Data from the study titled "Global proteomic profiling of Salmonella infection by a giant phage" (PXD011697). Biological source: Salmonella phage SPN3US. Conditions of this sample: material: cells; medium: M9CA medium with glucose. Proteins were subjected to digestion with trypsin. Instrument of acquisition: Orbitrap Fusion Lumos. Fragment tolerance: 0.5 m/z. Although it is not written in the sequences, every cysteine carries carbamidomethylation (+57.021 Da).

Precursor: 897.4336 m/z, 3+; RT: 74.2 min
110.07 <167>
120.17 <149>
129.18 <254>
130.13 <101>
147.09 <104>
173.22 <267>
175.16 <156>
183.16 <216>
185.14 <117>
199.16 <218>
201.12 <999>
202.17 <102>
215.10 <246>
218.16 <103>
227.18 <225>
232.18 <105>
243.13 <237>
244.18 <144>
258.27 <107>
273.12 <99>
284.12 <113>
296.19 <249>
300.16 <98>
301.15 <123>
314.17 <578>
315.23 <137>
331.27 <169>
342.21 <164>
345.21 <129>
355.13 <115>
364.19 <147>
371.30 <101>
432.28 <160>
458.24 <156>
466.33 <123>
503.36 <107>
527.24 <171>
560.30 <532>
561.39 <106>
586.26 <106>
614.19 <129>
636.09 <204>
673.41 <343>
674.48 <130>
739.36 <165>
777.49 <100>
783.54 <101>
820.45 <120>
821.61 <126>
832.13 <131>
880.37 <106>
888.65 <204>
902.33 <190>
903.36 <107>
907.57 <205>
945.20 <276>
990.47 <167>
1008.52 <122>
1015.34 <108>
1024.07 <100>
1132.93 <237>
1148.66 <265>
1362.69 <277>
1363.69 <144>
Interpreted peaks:
y1	175.16
y2	232.18
y3	345.21
y4	432.28
y5	503.36
y6	560.30
y7	673.41
y8	820.45
y9	907.57
y10	1008.52
y13	1362.69
y15++	832.13
y17++	945.20
y19++	1024.07
b2	201.12
b3	314.17
y2-NH3	215.10
b2-H2O	183.16
b3-H2O	296.19
b5-H2O	466.33
y3++ or a2	173.22
Imm-H	110.07
Imm-F	120.17
y6 iso1	561.39
y7 iso1	674.48
y13 iso1	1363.69
Candidate: EALLGCASPEHYPEQTSFLGASIGR 0.99
PTMs: only the fixed ones
Monoisotopic mass: 2689.2806 Da
Mass error: -0.6 ppm
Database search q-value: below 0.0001